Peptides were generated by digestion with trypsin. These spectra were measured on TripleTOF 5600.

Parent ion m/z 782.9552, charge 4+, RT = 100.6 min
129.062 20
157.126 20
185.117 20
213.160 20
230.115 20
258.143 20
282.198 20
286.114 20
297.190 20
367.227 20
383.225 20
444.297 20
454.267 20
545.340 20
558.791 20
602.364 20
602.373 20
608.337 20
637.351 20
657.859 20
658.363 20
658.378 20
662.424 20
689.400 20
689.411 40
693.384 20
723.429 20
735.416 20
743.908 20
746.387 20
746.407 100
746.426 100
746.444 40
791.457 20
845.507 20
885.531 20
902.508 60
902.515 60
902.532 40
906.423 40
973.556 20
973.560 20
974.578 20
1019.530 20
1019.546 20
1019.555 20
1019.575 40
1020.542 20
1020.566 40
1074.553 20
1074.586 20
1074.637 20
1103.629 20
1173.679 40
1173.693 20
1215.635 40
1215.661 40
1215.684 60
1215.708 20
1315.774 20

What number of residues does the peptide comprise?
Peptide length = 33 residues.

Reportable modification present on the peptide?
No reportable modification.

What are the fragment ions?
m/z 444.297: y4
m/z 545.340: y5
m/z 602.364: y6
m/z 689.400: y7
m/z 746.407: y8
m/z 902.508: y10
m/z 973.556: y11
m/z 1074.586: y12
m/z 1173.679: y13
m/z 637.351: b6
m/z 1019.530: b10
m/z 558.791: b11²⁺
m/z 1215.661: b12
m/z 608.337: b12²⁺
m/z 657.859: b13²⁺
m/z 693.384: b14²⁺
m/z 743.908: b15²⁺
m/z 1103.629: y24-NH3²⁺
m/z 791.457: b16-H2O²⁺
m/z 230.115: int(TAG)
m/z 658.363: b13²⁺+i

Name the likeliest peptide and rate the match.
LAFAPHPDGLPVVATIVSAVVTAGVGSGTGIVR - 99%